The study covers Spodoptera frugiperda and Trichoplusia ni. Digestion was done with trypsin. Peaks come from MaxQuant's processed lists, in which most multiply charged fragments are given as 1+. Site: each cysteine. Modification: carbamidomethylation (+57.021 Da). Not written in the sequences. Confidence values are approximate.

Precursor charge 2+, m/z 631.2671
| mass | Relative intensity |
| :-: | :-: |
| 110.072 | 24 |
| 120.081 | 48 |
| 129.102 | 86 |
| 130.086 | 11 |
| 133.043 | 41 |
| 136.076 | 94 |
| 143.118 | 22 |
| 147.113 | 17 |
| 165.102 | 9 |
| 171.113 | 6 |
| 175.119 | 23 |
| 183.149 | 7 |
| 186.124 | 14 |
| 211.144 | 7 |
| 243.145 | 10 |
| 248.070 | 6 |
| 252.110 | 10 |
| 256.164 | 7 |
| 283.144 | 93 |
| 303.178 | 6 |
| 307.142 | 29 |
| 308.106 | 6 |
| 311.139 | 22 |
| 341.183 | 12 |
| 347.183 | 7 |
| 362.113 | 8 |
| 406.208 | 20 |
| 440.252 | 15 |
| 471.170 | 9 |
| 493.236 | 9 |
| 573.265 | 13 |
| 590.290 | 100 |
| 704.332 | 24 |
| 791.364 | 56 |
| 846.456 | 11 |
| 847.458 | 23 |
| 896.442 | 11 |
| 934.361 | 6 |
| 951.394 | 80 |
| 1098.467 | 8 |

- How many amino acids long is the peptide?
  The peptide is 11 residues long.

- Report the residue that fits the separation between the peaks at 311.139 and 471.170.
  The gap comes to 160.031. The residue that fits is cysteine (C) with carbamidomethylation, residue mass 160.031.

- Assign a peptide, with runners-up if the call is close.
    YFCSNPSGSSR [0.99]

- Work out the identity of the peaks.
  175.119 y1; 406.208 y4; 493.236 y5; 590.290 y6; 704.332 y7; 791.364 y8; 951.394 y9; 1098.467 y10; 311.139 b2; 471.170 b3; 573.265 y6-NH3; 934.361 y9-NH3; 283.144 a2; 248.070 internal CS; 308.106 internal FC; 362.113 internal CSN; 120.081 imm F; 133.043 imm C(cam); 136.076 imm Y

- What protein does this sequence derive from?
  rhomboid protease (LOC118262259, A0A9R0EFB3, Spodoptera frugiperda), residues 171 to 181; number of other genes with the same peptide: 3.

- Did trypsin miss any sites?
  No missed cleavages.

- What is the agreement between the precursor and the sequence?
  The deviation from the calculated m/z of 631.2669 is +0.2 ppm.

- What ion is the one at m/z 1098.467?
  The m/z 1098.467 peak is y10, meaning the last 10 residues (FCSNPSGSSR), charge 1+.